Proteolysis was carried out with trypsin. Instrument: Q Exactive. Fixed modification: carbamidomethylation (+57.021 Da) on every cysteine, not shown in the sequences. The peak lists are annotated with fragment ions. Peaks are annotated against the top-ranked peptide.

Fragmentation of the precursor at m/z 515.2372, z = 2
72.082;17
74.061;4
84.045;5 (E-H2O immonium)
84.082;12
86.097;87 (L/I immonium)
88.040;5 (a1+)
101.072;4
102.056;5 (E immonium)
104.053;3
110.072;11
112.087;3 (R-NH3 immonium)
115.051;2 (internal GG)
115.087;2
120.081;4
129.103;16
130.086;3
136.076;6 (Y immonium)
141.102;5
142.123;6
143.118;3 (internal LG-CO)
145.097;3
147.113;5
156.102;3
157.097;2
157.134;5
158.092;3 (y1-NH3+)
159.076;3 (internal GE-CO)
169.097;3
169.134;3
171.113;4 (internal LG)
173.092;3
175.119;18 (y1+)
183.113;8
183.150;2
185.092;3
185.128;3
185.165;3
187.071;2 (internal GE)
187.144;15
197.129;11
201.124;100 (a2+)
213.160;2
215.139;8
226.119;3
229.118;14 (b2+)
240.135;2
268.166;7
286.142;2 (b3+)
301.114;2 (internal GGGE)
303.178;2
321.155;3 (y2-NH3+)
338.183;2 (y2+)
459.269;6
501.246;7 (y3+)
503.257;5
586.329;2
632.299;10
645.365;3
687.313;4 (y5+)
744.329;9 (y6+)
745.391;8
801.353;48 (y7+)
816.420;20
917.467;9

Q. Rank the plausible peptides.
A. DLGGGEYYR
ID confidence: secure

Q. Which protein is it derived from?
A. Hsp33 family protein (MXAN_1073, Q1DDE0), residues 121 to 129.

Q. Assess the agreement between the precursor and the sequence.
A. Since the calculated m/z is 515.2354, the error works out to +3.4 ppm.

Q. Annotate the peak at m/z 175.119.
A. You are looking at y1+ at m/z 175.119, which corresponds to the last residue (R), charge 1+.

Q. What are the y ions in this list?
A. y1, y2, y3, y5, y6 and y7.